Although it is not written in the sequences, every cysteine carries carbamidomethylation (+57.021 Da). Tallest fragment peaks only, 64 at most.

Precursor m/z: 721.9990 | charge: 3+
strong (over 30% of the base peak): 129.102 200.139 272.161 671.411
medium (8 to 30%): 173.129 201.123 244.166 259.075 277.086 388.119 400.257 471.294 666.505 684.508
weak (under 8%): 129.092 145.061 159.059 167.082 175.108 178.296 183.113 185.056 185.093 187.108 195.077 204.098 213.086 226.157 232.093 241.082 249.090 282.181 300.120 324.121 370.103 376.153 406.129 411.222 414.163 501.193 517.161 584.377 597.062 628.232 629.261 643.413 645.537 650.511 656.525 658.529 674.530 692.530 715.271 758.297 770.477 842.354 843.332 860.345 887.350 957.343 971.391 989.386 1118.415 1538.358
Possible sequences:
1) SGSPSDNSGAEEM(+15.99)EVSLAK(+27.99)PK - high, 85%
2) SGSPSDNSGAEEM(+15.99)EVSLAKPK(+27.99) - very low, 5%
The doubt is over which residue is modified.
Matched intensity: 59%; Bond coverage: 11 of 20; Protein match: RAC-alpha serine/threonine-protein kinase (AKT1, P31749); Protein positions: 122-142; Species: Homo sapiens; Measured neutral mass: 2162.975 Da; Order not fixed by the main ion series: S1-G2, P4-A10, M13-E14, P20-K21
Annotation under the best match: y1-H2O at 129.102, b2 at 145.061, a3 at 204.098, y2-H2O at 226.157, b3 at 232.093, y2 at 244.166, int SLA at 272.161, int PSD at 300.120, int M(+15.99)EV at 376.153, int EEM(+15.99)-H2O at 388.119, y3 at 400.257, int EEM(+15.99) at 406.129, int PSDN at 414.163, y4 at 471.294, int PSDNS at 501.193, y5 at 584.377, b7-NH3 at 628.232, y6 at 671.411, y7 at 770.477, b10 at 860.345, b11 at 989.386, b12 at 1118.415

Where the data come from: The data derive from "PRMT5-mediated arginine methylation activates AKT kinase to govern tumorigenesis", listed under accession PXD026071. organism=Homo sapiens. Experimental condition: strain: HEK293T; material: cells; genotype: HA-AKT1 overexpression; time: 48 h post transfection; extract: HA immunoprecipitation, AKT1 gel band. Cleaved with trypsin. Acquired on Orbitrap Fusion Lumos with HCD.